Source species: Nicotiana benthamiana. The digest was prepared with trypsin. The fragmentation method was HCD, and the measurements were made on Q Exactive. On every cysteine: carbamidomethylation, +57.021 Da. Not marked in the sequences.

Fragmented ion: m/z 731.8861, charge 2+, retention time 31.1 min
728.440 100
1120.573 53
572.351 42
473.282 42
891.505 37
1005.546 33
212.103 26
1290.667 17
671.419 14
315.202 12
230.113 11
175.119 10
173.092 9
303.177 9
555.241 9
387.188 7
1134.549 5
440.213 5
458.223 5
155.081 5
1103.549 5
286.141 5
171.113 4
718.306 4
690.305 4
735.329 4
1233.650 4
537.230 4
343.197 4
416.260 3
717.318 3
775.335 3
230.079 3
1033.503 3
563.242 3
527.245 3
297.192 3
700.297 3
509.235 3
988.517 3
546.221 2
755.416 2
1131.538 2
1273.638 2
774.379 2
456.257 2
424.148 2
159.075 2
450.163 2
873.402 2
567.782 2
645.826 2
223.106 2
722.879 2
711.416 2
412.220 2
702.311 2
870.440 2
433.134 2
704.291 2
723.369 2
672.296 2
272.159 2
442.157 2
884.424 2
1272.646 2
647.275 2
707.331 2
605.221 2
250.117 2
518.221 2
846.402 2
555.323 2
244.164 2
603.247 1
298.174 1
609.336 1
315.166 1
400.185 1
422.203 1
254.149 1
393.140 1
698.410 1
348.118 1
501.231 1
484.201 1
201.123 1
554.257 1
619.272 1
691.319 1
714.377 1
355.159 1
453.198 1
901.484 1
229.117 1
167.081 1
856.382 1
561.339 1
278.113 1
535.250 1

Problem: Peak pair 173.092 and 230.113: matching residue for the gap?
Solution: The interval measures 57.021 and matches glycine (G), residue mass 57.021.

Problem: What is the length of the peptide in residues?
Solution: Residue count: 14.

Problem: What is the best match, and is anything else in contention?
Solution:
1. ATGLDNYGVVGLQR | 99%

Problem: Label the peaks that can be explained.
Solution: 155.081 (b2-H2O), 159.075 (int. TG), 171.113 (int. GL), 173.092 (b2), 175.119 (y1), 201.123 (int. LD-CO), 212.103 (b3-H2O), 229.117 (int. LD), 230.079 (int. DN), 230.113 (b3), 250.117 (int. NY-CO), 254.149 (int. TGL-H2O), 272.159 (int. TGL), 278.113 (int. NY), 286.141 (int. GLD), 303.177 (y2), 315.202 (a4), 343.197 (b4), 387.188 (int. TGLD), 393.140 (int. DNY), 416.260 (y3), 440.213 (b5-H2O), 450.163 (int. DNYG), 456.257 (y4-NH3), 458.223 (b5), 473.282 (y4), 554.257 (b6-H2O), 555.241 (b6-NH3), 555.323 (y5-NH3), 572.351 (y5), 671.419 (y6), 707.331 (a7), 711.416 (y7-NH3), 717.318 (b7-H2O), 718.306 (b7-NH3), 722.879 (precursor-H2O(2+)), 723.369 (precursor-NH3(2+)), 728.440 (y7), 735.329 (b7), 873.402 (b9-H2O), 891.505 (y8), 988.517 (y9-NH3), 1005.546 (y9), 1103.549 (y10-NH3), 1120.573 (y10), 1233.650 (y11), 1290.667 (y12)

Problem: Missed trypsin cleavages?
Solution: It has none.

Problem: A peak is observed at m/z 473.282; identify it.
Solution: The peak at m/z 473.282 is the ion y4, which here means the last 4 residues (GLQR), charge 1+.

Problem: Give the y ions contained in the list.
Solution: y1, y2, y3, y4, y5, y6, y7, y8, y9, y10, y11 and y12.